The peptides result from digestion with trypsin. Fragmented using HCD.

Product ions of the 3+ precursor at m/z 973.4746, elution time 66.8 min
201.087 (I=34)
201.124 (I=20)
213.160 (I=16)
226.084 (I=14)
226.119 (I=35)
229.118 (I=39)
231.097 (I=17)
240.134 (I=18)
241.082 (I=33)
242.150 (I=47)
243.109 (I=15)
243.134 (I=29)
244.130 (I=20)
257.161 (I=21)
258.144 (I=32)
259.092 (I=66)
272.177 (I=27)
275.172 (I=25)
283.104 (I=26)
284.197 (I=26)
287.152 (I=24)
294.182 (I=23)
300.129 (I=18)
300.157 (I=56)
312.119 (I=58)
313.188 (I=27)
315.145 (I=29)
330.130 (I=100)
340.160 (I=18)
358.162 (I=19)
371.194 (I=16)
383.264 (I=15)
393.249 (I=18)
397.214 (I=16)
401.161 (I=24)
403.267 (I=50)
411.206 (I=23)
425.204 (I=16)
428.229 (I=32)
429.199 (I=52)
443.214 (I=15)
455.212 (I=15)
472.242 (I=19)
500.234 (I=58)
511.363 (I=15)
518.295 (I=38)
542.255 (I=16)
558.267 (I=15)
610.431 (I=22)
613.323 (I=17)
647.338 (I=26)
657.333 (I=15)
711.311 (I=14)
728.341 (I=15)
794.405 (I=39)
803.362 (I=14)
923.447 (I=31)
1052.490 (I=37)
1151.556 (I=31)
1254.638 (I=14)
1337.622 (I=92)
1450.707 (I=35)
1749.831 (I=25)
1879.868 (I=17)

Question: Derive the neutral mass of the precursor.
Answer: Neutral mass = 3 × (m/z − 1.00728) = 2917.402 Da.

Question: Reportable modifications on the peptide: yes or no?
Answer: No, nothing to report.

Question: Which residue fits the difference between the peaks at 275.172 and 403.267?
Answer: Spacing 128.095 -> lysine (K), residue mass 128.095.

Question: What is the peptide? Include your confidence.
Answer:
  AVEEAIQWLEGNQLGEVEEFEDKQK (prob. 98%)

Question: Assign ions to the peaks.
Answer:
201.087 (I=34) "none"
201.124 (I=20) "none"
213.160 (I=16) "none"
226.084 (I=14) "none"
226.119 (I=35) "none"
229.118 (I=39) "none"
231.097 (I=17) "none"
240.134 (I=18) "none"
241.082 (I=33) "none"
242.150 (I=47) "none"
243.109 (I=15) "none"
243.134 (I=29) "none"
244.130 (I=20) "none"
257.161 (I=21) "y2-H2O"
258.144 (I=32) "y2-NH3"
259.092 (I=66) "none"
272.177 (I=27) "none"
275.172 (I=25) "y2"
283.104 (I=26) "none"
284.197 (I=26) "none"
287.152 (I=24) "none"
294.182 (I=23) "none"
300.129 (I=18) "int. GNQ"
300.157 (I=56) "b3"
312.119 (I=58) "int. EEA-H2O"
313.188 (I=27) "int. AIQ"
315.145 (I=29) "none"
330.130 (I=100) "int. EEA"
340.160 (I=18) "none"
358.162 (I=19) "int. VEE"
371.194 (I=16) "none"
383.264 (I=15) "none"
393.249 (I=18) "none"
397.214 (I=16) "none"
401.161 (I=24) "none"
403.267 (I=50) "y3"
411.206 (I=23) "none"
425.204 (I=16) "none"
428.229 (I=32) "int. IQW"
429.199 (I=52) "b4"
443.214 (I=15) "int. EEAI"
455.212 (I=15) "none"
472.242 (I=19) "a5"
500.234 (I=58) "b5"
511.363 (I=15) "none"
518.295 (I=38) "y4"
542.255 (I=16) "none"
558.267 (I=15) "none"
610.431 (I=22) "none"
613.323 (I=17) "b6"
647.338 (I=26) "y5"
657.333 (I=15) "none"
711.311 (I=14) "none"
728.341 (I=15) "none"
794.405 (I=39) "y6"
803.362 (I=14) "none"
923.447 (I=31) "y7"
1052.490 (I=37) "y8"
1151.556 (I=31) "y9"
1254.638 (I=14) "none"
1337.622 (I=92) "y11"
1450.707 (I=35) "y12"
1749.831 (I=25) "y15"
1879.868 (I=17) "none"